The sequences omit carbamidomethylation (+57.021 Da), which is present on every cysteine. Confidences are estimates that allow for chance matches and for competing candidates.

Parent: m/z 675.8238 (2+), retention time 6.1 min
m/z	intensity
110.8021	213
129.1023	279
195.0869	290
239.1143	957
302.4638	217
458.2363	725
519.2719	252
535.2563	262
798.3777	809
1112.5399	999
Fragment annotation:
m/z 458.2363: y4
m/z 798.3777: y7 +PQD
m/z 1112.5399: y10 +GKE
m/z 239.1143: b2 +TH
m/z 535.2563: b5-H2O
m/z 195.0869: internal-HG
Proposed sequence: THGKEPQDAPDR
Chance of being right: 90%
PTMs: none | Monoisotopic mass: 1349.6324 Da | Precursor mass error: +0.5 ppm

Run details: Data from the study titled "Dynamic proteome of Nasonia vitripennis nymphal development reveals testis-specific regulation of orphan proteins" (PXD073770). Organism: Nasonia vitripennis. The proteins were cleaved with trypsin. Mass spectrometer: Q Exactive HF.